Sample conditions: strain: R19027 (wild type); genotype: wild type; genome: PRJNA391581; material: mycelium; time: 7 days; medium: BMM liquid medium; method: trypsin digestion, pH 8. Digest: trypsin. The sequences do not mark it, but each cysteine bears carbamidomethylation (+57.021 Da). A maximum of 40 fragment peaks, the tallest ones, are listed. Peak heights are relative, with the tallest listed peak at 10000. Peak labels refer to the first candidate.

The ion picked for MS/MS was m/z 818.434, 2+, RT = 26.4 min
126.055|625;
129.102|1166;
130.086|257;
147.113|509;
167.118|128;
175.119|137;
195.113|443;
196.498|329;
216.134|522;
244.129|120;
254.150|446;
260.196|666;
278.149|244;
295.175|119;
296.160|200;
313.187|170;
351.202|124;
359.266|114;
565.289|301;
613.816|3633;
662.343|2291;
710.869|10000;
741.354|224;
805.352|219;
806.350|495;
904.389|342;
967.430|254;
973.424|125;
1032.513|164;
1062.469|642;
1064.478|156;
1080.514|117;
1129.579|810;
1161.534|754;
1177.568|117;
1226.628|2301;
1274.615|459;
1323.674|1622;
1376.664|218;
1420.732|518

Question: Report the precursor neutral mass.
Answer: 1634.853 Da, from (m/z − 1.00728) × 2.

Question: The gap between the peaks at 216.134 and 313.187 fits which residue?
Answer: The two peaks differ by 97.053; this matches proline (P), residue mass 97.053.

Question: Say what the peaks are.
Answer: 147.113 y1; 260.196 y2; 359.266 y3; 1032.513 y10; 1129.579 y11; 565.289 y11++; 1226.628 y12; 613.816 y12++; 1323.674 y13; 662.343 y13++; 1420.732 y14; 710.869 y14++; 216.134 b2; 313.187 b3; 1376.664 b14; 129.102 y1-H2O; 130.086 y1-NH3; 295.175 b3-H2O; 296.160 b3-NH3; 167.118 int(PP-CO); 195.113 int(PP)

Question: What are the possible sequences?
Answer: SKPPPPGEEEASAVLK
Chance of being right: 99%